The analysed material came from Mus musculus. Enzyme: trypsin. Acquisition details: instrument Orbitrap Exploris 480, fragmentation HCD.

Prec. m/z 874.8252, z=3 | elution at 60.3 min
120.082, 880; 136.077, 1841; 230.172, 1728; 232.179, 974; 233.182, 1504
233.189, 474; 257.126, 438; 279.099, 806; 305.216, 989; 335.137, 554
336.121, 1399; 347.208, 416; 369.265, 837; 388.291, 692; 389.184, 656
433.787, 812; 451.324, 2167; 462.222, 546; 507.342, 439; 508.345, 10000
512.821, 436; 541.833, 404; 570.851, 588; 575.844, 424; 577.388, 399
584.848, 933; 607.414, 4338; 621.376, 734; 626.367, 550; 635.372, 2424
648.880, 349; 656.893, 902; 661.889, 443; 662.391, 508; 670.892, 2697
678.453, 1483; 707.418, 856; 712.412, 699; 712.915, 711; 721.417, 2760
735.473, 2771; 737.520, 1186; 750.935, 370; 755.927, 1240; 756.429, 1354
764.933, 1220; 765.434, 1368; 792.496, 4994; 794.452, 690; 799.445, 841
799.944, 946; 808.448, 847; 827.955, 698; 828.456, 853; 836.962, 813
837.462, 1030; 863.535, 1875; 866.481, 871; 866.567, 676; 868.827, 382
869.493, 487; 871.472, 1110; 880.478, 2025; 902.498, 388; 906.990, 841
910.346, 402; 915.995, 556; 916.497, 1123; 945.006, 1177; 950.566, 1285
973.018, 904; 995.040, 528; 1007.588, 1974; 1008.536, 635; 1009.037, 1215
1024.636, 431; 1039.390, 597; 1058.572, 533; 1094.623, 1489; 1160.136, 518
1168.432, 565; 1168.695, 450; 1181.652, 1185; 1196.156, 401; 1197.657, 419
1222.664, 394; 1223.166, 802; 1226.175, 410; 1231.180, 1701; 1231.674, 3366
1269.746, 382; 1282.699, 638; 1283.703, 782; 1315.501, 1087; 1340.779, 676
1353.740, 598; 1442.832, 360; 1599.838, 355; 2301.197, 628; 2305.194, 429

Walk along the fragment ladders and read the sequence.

The precursor at m/z 874.8252 with charge 3+ has a neutral mass of 2621.454 Da.

Starting from water plus a proton (19.018), the y series reads from the C-terminus:
y1 451.324: +432.306 = K(+304.21)
y2 508.345: +57.021 = G
y3 607.414: +99.069 = V
y4 678.453: +71.039 = A
y5 735.473: +57.020 = G
y6 792.496: +57.023 = G
y7 863.535: +71.039 = A
y8 950.566: +87.031 = S
y9 1007.588: +57.022 = G
y10 1094.623: +87.035 = S
y11 1181.652: +87.029 = S
y12 1282.699: +101.047 = T
y13 1353.740: +71.041 = A
Delta mass, final y ion to intact peptide (MH+): 1268.72 = a stretch that the mass alone does not identify

Take a proton (1.007) as the start and read the b series from the N-terminus:
b1 737.520: +736.513 = K(+304.21) with the terminal +304.21
b2 866.567: +129.047 = E
b4 1024.636: +158.069 = perhaps A + S, or G + T (order unknown)
b6 1168.695: +144.059 = perhaps G + S (order unknown)
b7 1269.746: +101.051 = T
b8 1340.779: +71.033 = A

So far the sequence reads [TMTpro]-K[TMTpro]E<158.069><144.059>TATSSGSAGGAVGK[TMTpro], with masses in place of the unread parts.

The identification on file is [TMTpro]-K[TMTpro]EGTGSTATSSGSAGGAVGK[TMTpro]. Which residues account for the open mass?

GT weighs 158.069, for the gap of 158.069.
GS weighs 144.053, for the gap of 144.059.
Whole peptide: calculated 2621.444 Da, measured 2621.454.

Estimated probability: 0.99
Marked peaks: [(508.35, "y2"), (792.50, "y6"), (607.41, "y3"), (735.47, "y5"), (721.42, "b9²⁺"), (670.89, "b8²⁺"), (635.37, "b7²⁺"), (451.32, "y1"), (880.48, "b13²⁺"), (1007.59, "y9"), (863.54, "y7"), (1094.62, "y10"), (678.45, "y4"), (765.43, "b10²⁺+i"), (756.43, "b10-H2O²⁺+i"), (950.57, "y8"), (755.93, "b10-H2O²⁺"), (764.93, "b10²⁺"), (1009.04, "b17²⁺+i"), (737.52, "b1"), (1181.65, "y11"), (916.50, "b14²⁺+i"), (871.47, "b13-H2O²⁺"), (837.46, "b12²⁺+i"), (305.22, "intact tag"), (799.94, "b11-H2O²⁺+i"), (584.85, "b6²⁺"), (973.02, "b16²⁺"), (828.46, "b12-H2O²⁺+i"), (808.45, "b11²⁺"), (799.45, "b11-H2O²⁺"), (906.99, "b14-H2O²⁺"), (369.27, "b1²⁺"), (836.96, "b12²⁺"), (433.79, "b2²⁺"), (1283.70, "y12+i"), (712.92, "b9-H2O²⁺+i"), (712.41, "b9-H2O²⁺"), (827.96, "b12-H2O²⁺"), (866.57, "b2"), (1340.78, "b8"), (1282.70, "y12"), (1008.54, "b17²⁺"), (1353.74, "y13"), (916.00, "b14²⁺"), (626.37, "b7-H2O²⁺"), (662.39, "b8-H2O²⁺+i"), (1168.70, "b6"), (661.89, "b8-H2O²⁺"), (257.13, "internal AGGA"), (512.82, "b4²⁺"), (1024.64, "b4"), (575.84, "b6-H2O²⁺"), (868.83, "precursor-H2O³⁺"), (1269.75, "b7")]